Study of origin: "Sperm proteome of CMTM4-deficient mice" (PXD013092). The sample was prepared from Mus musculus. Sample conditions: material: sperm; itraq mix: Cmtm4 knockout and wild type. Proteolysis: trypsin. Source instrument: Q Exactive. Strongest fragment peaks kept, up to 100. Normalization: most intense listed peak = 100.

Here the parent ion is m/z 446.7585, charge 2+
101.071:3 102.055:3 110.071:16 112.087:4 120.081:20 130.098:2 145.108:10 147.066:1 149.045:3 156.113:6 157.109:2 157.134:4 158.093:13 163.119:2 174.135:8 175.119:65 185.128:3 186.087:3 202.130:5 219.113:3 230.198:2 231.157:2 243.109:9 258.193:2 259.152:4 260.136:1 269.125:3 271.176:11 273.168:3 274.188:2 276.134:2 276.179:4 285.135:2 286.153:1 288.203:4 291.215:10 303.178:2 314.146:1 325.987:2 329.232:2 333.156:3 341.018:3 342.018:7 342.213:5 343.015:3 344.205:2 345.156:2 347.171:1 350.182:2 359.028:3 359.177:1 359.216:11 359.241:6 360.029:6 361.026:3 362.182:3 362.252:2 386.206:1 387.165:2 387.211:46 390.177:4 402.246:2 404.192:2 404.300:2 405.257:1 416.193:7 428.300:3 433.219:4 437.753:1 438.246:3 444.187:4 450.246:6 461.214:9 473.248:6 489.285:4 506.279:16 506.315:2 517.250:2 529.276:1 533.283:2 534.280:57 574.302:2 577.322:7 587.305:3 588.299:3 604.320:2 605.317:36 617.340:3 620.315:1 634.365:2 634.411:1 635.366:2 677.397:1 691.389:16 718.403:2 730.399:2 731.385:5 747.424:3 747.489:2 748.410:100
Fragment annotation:
175.119  y(1)
288.203  y(2)
359.241  y(3)
634.365  y(5)
691.389  y(6)
202.130  b(1)
259.152  b(2)
387.211  b(3)
534.280  b(4)
605.317  b(5)
718.403  b(6)
157.109  y(1)-H2O
158.093  y(1)-NH3
271.176  y(2)-NH3
342.213  y(3)-NH3
489.285  y(4)-NH3
617.340  y(5)-NH3
517.250  b(4)-NH3
587.305  b(5)-H2O
174.135  a(1)
231.157  a(2)
359.216  a(3)
577.322  a(5)
437.753  precursor-H2O(2+)
438.246  precursor-NH3(2+)
157.134  internal-AI-CO
185.128  internal-AI
186.087  internal-GQ
219.113  internal-FA
276.134  internal-QF
333.156  internal-GQF
347.171  internal-QFA
404.192  internal-GQFA
101.071  immonium Q
112.087  immonium R-NH3
120.081  immonium F
145.108  intact tag
Possible identities:
1. [iTRAQ4plex]-GGQFAIR | 0.99
PTMs: an iTRAQ 4-plex tag on the N-terminus
Calculated monoisotopic mass: 891.5048 Da
Mass error: -2.7 ppm
Cleavages seen: 6 of 6
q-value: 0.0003
Protein: Mitochondrial import receptor subunit TOM7 homolog (Tomm7, Q9D173)
Position in protein: 18-24
Species: Mus musculus